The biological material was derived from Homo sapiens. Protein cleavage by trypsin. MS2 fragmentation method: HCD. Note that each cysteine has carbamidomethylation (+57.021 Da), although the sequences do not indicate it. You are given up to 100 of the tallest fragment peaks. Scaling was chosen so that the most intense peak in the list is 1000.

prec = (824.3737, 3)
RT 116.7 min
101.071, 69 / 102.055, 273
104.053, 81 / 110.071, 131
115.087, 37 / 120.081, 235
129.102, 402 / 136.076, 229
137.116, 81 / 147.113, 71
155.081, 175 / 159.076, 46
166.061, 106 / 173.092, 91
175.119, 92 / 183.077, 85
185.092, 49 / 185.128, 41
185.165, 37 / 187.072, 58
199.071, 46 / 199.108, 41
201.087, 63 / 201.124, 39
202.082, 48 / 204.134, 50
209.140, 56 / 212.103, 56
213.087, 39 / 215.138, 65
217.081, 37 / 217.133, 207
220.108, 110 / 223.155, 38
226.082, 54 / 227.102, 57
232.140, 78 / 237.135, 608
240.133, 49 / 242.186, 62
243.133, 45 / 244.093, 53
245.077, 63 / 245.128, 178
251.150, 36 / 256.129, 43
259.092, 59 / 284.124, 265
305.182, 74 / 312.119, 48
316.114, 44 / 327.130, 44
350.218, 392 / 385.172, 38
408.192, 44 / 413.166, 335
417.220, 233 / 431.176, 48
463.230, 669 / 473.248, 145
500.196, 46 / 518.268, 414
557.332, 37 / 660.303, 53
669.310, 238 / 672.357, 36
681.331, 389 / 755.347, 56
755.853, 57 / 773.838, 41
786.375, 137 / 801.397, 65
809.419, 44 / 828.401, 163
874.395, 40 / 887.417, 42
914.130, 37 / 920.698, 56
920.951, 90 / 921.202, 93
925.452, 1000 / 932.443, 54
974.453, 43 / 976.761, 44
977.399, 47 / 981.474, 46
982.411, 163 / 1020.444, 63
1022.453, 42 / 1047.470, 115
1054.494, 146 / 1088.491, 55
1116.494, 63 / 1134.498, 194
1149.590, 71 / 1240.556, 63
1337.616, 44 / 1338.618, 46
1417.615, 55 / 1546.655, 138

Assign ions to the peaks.
175.119: y(1) +R
232.140: y(2) +G
417.220: y(4) +GQ
518.268: y(5) +T
681.331: y(6) +Y
828.401: y(7) +F
925.452: y(8) +P
463.230: y(8)++
1054.494: y(9) +E
1240.556: y(11) +GE
1337.616: y(12) +P
669.310: y(12)++
242.186: b(2) +LK
557.332: b(5) +SVE
672.357: b(6) +D
801.397: b(7) +E
932.443: b(8) +M
1047.470: b(9) +D
1134.498: b(10) +S
1417.615: b(13) +PGE
1546.655: b(14) +E
773.838: b(14)++
660.303: y(12)-H2O++
1116.494: b(10)-H2O
155.081: int. PG
159.076: int. TG
185.092: int. SP
187.072: int. GE
199.108: int. EP-CO
217.081: int. ED-CO
217.133: int. PF-CO
227.102: int. EP
245.077: int. ED
245.128: int. PF
259.092: int. EE
284.124: int. PGE
316.114: int. GEE
408.192: int. PFY
413.166: int. PGEE
431.176: int. SVED
101.071: imm. Q
102.055: imm. E
104.053: imm. M
120.081: imm. F
136.076: imm. Y
1338.618: y(12) isotope

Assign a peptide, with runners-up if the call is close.
LKSVEDEMDSPGEEPFYTGQGR
Probability correct: 99%

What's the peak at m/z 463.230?
The peak at m/z 463.230 is the ion y(8)++, which here means the last 8 residues (PFYTGQGR), charge 2+.

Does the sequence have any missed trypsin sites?
1 missed: after K2.

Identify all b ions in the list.
b2, b5, b6, b7, b8, b9, b10, b13 and b14.